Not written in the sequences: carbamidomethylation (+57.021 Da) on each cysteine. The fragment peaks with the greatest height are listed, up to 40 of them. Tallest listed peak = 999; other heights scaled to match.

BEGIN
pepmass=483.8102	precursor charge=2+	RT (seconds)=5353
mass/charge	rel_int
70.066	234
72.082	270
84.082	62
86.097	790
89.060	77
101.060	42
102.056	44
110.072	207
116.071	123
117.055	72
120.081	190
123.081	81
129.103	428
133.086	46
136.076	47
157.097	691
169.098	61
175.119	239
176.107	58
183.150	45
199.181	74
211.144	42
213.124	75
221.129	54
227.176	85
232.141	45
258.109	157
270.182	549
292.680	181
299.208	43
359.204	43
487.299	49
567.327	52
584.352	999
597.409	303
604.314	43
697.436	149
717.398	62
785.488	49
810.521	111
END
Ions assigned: y1 at 175.12, y4 at 487.30, y5 at 584.35, y5^2+ at 292.68, y6 at 697.44, y7 at 810.52, b1 at 157.10, b2 at 270.18, y5-NH3 at 567.33, a1 at 129.10, internal PA at 169.10, internal LP-CO at 183.15, internal LL-CO at 199.18, internal LP at 211.14, internal LL at 227.18, imm P at 70.07, imm L/I at 86.10
Proposed peptides:
  [Carbamyl]-ILLPAIQR (strong, 90%)
Modifications: carbamylation on the N-terminus
Calculated mass: 965.6022 Da
Mass error: +3.8 ppm
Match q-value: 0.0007
Order not shown by the fragments: A5-Q7

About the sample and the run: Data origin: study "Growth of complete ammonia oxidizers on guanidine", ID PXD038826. Sampled organism(s): Candidatus Nitrospira inopinata. The sample was digested using trypsin. The mass spectrometer used was Q Exactive HF, with HCD as the fragmentation method.